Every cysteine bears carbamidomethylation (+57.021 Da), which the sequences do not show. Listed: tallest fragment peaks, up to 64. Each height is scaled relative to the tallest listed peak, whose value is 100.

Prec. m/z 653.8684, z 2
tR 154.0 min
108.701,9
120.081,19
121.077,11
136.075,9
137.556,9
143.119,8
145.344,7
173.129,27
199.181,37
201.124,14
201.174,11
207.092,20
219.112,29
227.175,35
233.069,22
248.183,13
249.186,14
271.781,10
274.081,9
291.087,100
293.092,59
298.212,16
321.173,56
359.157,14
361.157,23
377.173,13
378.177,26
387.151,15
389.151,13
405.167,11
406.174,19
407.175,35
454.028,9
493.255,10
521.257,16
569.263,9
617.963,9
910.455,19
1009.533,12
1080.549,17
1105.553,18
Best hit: ILAVDLIYDSGK 90%
PTMs: none
Monoisotopic mass: 1305.7180 Da
Error: +3.2 ppm
Backbone bonds with an ion: 4 of 11
Species: Physcomitrium patens
Peaks accounted for:
y5	569.26
y8 +DLI	910.46
y9 +V	1009.53
y10 +A	1080.55
b2 +IL	227.18
b3 +A	298.21
a2	199.18
imm(Y)	136.08

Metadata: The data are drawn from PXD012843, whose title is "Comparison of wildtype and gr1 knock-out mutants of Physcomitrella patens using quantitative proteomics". Derived from Physcomitrium patens. 15N metabolic labelling of protonema, mill homogenisation, SDS extraction, FASP tryptic digestion; nanoLC C18 50 cm gradient on Q Exactive Plus, positive mode, top-12 HCD data-dependent acquisition. Cleavage enzyme: trypsin. Ions fragmented via HCD.